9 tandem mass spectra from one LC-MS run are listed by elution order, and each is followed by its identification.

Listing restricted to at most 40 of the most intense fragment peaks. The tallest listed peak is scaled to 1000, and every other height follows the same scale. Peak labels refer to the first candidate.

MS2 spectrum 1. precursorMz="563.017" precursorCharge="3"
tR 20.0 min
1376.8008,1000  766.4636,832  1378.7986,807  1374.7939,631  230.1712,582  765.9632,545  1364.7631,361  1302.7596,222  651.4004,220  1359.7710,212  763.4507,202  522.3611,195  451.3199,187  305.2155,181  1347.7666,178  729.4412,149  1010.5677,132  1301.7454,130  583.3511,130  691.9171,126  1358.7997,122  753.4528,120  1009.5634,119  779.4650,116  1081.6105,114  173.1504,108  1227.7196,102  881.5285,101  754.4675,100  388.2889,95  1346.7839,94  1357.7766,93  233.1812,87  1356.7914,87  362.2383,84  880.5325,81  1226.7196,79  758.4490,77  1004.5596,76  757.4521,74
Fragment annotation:
| m/z | ion |
|---|---|
| 451.3199 | y1+ +K[TMTpro] |
| 522.3611 | y2+ +A |
| 651.4004 | y3+ +E |
| 779.4650 | y4+ +Q |
| 362.2383 | b1+ +[TMTpro]-G |
| 583.3511 | b5++ |
| 305.2155 | intact tag |
Proposed sequence: [TMTpro]-GNK[TMTpro]QEAK[TMTpro]
Conf.: 0.90
Calculated mass: 1686.0246 Da; Intensity explained: 12%

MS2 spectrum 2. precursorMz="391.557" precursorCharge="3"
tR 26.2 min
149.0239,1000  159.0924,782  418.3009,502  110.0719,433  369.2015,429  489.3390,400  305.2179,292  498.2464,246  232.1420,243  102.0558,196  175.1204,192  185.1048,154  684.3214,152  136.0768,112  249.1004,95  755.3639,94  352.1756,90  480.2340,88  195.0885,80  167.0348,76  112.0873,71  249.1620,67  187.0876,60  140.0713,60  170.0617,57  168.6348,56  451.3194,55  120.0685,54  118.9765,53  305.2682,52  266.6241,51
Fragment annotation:
| m/z | ion |
|---|---|
| 175.1204 | y1+ +R |
| 232.1420 | y2+ +G |
| 369.2015 | y3+ +H |
| 185.1048 | y3++ |
| 498.2464 | y4+ +E |
| 684.3214 | y5+ +W |
| 755.3639 | y6+ +A |
| 418.3009 | b1+ +[TMTpro]-L |
| 489.3390 | b2+ +A |
| 352.1756 | y3-NH3+ |
| 480.2340 | y4-H2O+ |
| 195.0885 | HG internal |
| 102.0558 | immonium E |
| 110.0719 | immonium H |
| 112.0873 | immonium R-NH3 |
| 159.0924 | immonium W |
| 305.2179 | intact tag |
Proposed sequence: [TMTpro]-LAWEHGR
Conf.: 0.99
Calculated mass: 1171.6423 Da; Intensity explained: 71%

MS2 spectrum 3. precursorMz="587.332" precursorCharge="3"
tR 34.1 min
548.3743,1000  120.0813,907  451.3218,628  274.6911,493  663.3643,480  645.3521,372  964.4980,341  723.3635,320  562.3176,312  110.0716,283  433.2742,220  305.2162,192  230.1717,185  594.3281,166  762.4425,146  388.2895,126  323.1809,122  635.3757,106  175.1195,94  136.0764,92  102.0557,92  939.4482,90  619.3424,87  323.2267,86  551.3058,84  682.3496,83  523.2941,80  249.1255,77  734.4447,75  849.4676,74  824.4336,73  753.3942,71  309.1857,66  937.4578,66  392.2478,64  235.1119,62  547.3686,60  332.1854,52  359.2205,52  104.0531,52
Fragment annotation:
| m/z | ion |
|---|---|
| 451.3218 | y1+ +K[TMTpro] |
| 548.3743 | y2+ +P |
| 274.6911 | y2++ |
| 433.2742 | b1+ +[TMTpro]-Q |
| 562.3176 | b2+ +E |
| 663.3643 | b3+ +T |
| 849.4676 | b5+ +VS |
| 964.4980 | b6+ +D |
| 645.3521 | b3-H2O+ |
| 635.3757 | a3+ |
| 249.1255 | FT internal |
| 102.0557 | immonium E |
| 120.0813 | immonium F |
| 305.2162 | intact tag |
Proposed sequence: [TMTpro]-QETVSDFTPK[TMTpro]
Conf.: 0.99
Calculated mass: 1758.9649 Da; Intensity explained: 66%

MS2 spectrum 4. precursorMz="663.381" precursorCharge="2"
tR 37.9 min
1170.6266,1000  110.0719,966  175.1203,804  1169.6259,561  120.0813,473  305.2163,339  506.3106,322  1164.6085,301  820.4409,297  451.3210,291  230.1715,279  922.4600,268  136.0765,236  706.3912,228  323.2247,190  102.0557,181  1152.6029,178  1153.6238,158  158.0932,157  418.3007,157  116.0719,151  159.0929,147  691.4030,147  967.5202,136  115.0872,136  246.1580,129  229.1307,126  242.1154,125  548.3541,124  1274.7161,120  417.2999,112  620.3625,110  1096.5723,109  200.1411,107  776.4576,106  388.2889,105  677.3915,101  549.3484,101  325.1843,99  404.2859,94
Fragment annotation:
| m/z | ion |
|---|---|
| 175.1203 | y1+ +R |
| 246.1580 | y2+ +A |
| 506.3106 | y4+ +FL |
| 706.3912 | y6+ +AE |
| 922.4600 | y8+ +SE |
| 404.2859 | b1+ +[TMTpro]-V |
| 620.3625 | b3+ +SE |
| 691.4030 | b4+ +A |
| 820.4409 | b5+ +E |
| 967.5202 | b6+ +F |
| 158.0932 | y1-NH3+ |
| 229.1307 | y2-NH3+ |
| 102.0557 | immonium E |
| 120.0813 | immonium F |
| 305.2163 | intact tag |
Proposed sequence: [TMTpro]-VSEAEFLAR
Conf.: 0.90
Calculated mass: 1324.7312 Da; Intensity explained: 39%

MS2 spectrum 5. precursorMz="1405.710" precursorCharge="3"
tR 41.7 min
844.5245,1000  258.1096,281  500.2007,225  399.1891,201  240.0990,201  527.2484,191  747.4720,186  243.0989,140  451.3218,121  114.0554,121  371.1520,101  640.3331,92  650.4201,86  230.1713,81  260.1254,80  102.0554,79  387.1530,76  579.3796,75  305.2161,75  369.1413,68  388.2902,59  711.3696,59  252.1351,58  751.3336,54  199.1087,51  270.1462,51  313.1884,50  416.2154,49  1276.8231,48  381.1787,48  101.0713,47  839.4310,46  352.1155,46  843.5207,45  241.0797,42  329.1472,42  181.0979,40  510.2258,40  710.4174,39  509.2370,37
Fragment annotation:
| m/z | ion |
|---|---|
| 451.3218 | y1+ +K[TMTpro] |
| 579.3796 | y2+ +Q |
| 650.4201 | y3+ +A |
| 747.4720 | y4+ +P |
| 844.5245 | y5+ +P |
| 1276.8231 | y6+ +K[TMTpro] |
| 114.0554 | b1+ +[Acetyl]-A |
| 243.0989 | b2+ +E |
| 500.2007 | b4+ +QE |
| 751.3336 | b7-H2O+ |
| 181.0979 | PT-H2O internal |
| 199.1087 | PT internal |
| 240.0990 | EQ-H2O internal |
| 252.1351 | PTA-H2O internal |
| 258.1096 | EQ internal |
| 270.1462 | PTA internal |
| 313.1884 | QLA internal |
| 329.1472 | AEQ internal |
| 369.1413 | EQE-H2O internal |
| 387.1530 | EQE internal |
| 399.1891 | EPTA internal |
| 527.2484 | PTAEQ internal |
| 640.3331 | PTAEQL internal |
| 710.4174 | NYK[TMTpro] internal |
| 101.0713 | immonium Q |
| 102.0554 | immonium E |
| 305.2161 | intact tag |
Proposed sequence: [Acetyl]-AEQEPTAEQLAQIAAENEEDEHSVNYK[TMTpro]PPAQK[TMTpro]
Conf.: 0.90
Calculated mass: 4214.0901 Da; Intensity explained: 83%

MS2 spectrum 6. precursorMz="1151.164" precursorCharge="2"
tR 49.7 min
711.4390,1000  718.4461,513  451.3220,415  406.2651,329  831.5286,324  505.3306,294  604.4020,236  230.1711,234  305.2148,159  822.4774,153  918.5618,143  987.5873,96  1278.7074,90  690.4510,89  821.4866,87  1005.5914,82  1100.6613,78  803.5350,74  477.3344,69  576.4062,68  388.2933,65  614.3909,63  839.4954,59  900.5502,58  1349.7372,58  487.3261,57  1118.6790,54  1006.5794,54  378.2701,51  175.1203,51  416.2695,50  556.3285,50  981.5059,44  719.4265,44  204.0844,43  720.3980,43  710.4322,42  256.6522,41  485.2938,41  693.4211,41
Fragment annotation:
| m/z | ion |
|---|---|
| 451.3220 | y1+ +K[TMTpro] |
| 614.3909 | y2+ +Y |
| 711.4390 | y3+ +P |
| 839.4954 | y4+ +Q |
| 406.2651 | b1+ +[TMTpro]-T |
| 505.3306 | b2+ +V |
| 604.4020 | b3+ +V |
| 718.4461 | b4+ +N |
| 831.5286 | b5+ +I |
| 918.5618 | b6+ +S |
| 1005.5914 | b7+ +S |
| 1118.6790 | b8+ +L |
| 1278.7074 | b9+ +C[Carbamidomethyl] |
| 1349.7372 | b10+ +A |
| 821.4866 | y4-H2O+ |
| 822.4774 | y4-NH3+ |
| 487.3261 | b2-H2O+ |
| 900.5502 | b6-H2O+ |
| 987.5873 | b7-H2O+ |
| 1100.6613 | b8-H2O+ |
| 378.2701 | a1+ |
| 477.3344 | a2+ |
| 576.4062 | a3+ |
| 690.4510 | a4+ |
| 803.5350 | a5+ |
| 305.2148 | intact tag |
Proposed sequence: [TMTpro]-TVVNISSLC[Carbamidomethyl]ALQPYK[TMTpro]
Conf.: 0.99
Calculated mass: 2300.3059 Da; Intensity explained: 85%

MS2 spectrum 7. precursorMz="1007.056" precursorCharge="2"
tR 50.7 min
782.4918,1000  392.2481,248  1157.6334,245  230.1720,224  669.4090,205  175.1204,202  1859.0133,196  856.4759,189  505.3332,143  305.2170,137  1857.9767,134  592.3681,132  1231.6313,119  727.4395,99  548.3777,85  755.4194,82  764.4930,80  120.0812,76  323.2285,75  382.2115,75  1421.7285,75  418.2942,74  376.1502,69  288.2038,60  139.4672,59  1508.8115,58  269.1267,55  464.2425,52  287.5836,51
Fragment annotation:
| m/z | ion |
|---|---|
| 175.1204 | y1+ +R |
| 288.2038 | y2+ +L |
| 669.4090 | y6+ |
| 782.4918 | y7+ +L |
| 1157.6334 | y10+ +PYD |
| 1421.7285 | y12+ +YT |
| 392.2481 | b1+ +[TMTpro]-S |
| 505.3332 | b2+ +I |
| 592.3681 | b3+ +S |
| 755.4194 | b4+ +Y |
| 856.4759 | b5+ +T |
| 1231.6313 | b8+ +PYD |
| 727.4395 | a4+ |
| 269.1267 | PGN internal |
| 376.1502 | PYD internal |
| 382.2115 | LPGN internal |
| 305.2170 | intact tag |
Proposed sequence: [TMTpro]-SISYTPYDLPGNLLR
Conf.: 0.99
Calculated mass: 2012.0903 Da; Intensity explained: 73%

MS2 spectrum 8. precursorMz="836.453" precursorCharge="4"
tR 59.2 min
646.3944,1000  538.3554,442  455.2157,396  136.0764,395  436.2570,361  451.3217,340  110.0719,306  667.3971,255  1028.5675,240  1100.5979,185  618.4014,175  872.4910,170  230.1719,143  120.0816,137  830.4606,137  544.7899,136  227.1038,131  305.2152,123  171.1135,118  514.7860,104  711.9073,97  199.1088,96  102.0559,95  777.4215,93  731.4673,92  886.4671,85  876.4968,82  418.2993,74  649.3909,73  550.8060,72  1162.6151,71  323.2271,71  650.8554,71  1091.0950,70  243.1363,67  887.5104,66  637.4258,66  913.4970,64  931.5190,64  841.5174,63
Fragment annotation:
| m/z | ion |
|---|---|
| 451.3217 | y1+ +K[TMTpro] |
| 538.3554 | y2+ +S |
| 667.3971 | y3+ +E |
| 830.4606 | y4+ +Y |
| 1028.5675 | y6+ +PT |
| 514.7860 | y6++ |
| 436.2570 | b1+ +[TMTpro]-M |
| 646.3944 | b3+ +PI |
| 872.4910 | b5+ +PE |
| 1100.5979 | b7+ +LD |
| 649.3909 | y3-H2O+ |
| 913.4970 | y5-H2O+ |
| 618.4014 | a3+ |
| 171.1135 | GL internal |
| 199.1088 | TP internal |
| 227.1038 | PE internal |
| 243.1363 | EL internal |
| 455.2157 | PELD internal |
| 102.0559 | immonium E |
| 136.0764 | immonium Y |
| 305.2152 | intact tag |
Proposed sequence: [TMTpro]-MPIPELDLSELEGLGLSDTPTYESK[TMTpro]
Conf.: 0.90
Calculated mass: 3341.7449 Da; Intensity explained: 73%

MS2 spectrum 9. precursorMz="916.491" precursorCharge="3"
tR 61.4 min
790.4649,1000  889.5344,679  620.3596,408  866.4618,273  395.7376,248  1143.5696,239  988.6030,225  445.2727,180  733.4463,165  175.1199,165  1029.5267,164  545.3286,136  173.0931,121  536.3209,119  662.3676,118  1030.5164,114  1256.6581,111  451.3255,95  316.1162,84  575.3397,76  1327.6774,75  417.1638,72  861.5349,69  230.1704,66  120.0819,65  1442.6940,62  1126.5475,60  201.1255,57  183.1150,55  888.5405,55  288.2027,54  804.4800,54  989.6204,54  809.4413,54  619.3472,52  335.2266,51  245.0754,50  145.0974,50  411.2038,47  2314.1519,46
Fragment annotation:
| m/z | ion |
|---|---|
| 175.1199 | y1+ +R |
| 288.2027 | y2+ +L |
| 620.3596 | b3+ +[TMTpro]-TVD |
| 733.4463 | b4+ +I |
| 790.4649 | b5+ +G |
| 889.5344 | b6+ +V |
| 988.6030 | b7+ +V |
| 861.5349 | a6+ |
| 145.0974 | TA-CO internal |
| 173.0931 | TA internal |
| 183.1150 | VT-H2O internal |
| 201.1255 | VT internal |
| 245.0754 | ED internal |
| 316.1162 | AED internal |
| 417.1638 | TAED internal |
| 120.0819 | immonium F |
Proposed sequence: [TMTpro]-TVDIGVVTAEDALNYGFSGVM[Oxidation]LR
Conf.: 0.90
Calculated mass: 2746.4172 Da; Intensity explained: 57%

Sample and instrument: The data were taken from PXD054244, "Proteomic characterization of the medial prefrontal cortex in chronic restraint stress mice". Material from Mus musculus was analysed. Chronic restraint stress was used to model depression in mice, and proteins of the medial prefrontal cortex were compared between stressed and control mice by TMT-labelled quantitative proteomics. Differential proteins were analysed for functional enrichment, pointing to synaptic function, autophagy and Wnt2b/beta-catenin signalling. Sample conditions: material: medial prefrontal cortex. The protease here was trypsin. Which instrument? Orbitrap Fusion Lumos.